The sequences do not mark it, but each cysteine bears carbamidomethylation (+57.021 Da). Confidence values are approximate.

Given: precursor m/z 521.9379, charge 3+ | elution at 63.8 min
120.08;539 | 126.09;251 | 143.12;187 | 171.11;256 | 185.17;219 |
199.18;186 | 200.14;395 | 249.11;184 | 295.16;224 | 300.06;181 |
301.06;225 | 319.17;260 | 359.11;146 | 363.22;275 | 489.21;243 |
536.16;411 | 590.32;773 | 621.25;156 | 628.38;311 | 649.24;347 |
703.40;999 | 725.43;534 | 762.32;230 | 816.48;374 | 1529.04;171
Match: CCSGAIIVLTK[Acetyl]SGR (0.90)
Mods: acetylation on K11; Formula: C64H114N20O21S2; Theoretical neutral mass: 1562.7909 Da; Bonds covered: 6 of 13; Protein's organism: Mus musculus; Stretches of unproven order: C1-A5, T10-K11, S12-R14
Peak assignments:
y3+ 319.17
y5+ 590.32
y6+ 703.40
b5+ 536.16
b6+ 649.24
b7+ 762.32
a6+ 621.25
Imm-K(ac)-NH3 126.09
Imm-K(ac) 143.12

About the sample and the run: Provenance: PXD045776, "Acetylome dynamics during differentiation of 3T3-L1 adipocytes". This sample is of Mus musculus origin. Sample conditions: strain: 3T3-L1; material: differentiating adipocyte cells; extract: acetyl-lysine peptide immunoaffinity enrichment. The peptides result from digestion with trypsin. Data acquired on Q Exactive HF.